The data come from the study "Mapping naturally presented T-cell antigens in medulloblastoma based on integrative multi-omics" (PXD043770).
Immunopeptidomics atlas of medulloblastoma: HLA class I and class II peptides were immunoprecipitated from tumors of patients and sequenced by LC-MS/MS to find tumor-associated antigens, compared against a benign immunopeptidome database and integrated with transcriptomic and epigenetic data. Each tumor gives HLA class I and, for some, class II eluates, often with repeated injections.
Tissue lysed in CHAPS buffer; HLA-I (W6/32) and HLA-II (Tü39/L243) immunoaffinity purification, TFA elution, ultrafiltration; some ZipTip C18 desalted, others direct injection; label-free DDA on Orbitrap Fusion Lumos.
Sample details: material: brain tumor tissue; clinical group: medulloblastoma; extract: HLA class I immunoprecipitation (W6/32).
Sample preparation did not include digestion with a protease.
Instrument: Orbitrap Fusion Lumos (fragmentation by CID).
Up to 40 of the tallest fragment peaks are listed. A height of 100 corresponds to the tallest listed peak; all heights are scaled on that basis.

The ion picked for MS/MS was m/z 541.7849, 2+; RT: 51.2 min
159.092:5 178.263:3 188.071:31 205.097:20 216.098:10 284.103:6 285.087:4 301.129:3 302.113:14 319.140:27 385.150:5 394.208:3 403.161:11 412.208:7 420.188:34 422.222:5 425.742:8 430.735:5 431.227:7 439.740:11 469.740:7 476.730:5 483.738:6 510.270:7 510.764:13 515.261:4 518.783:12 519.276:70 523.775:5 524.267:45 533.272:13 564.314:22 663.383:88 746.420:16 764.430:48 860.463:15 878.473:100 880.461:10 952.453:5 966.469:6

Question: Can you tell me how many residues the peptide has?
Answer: The peptide is 9 residues long.

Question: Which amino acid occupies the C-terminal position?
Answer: W = tryptophan.

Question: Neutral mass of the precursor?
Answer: 1081.555 Da [(m/z − 1.00728) × 2].

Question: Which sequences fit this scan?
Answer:
* IEHGIITNW (prob. 0.99)

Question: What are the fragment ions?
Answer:
205.10	y1
319.14	y2
420.19	y3
533.27	y4
663.38	b6
764.43	b7
878.47	b8
439.74	b8^2
301.13	y2-H2O
302.11	y2-NH3
403.16	y3-NH3
515.26	y4-H2O
412.21	y7-NH3^2
952.45	y8-NH3
476.73	y8-NH3^2
746.42	b7-H2O
860.46	b8-H2O
430.74	b8-H2O^2
431.23	b8-NH3^2
216.10	internal-TN
159.09	imm W

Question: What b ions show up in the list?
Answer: b6, b7 and b8.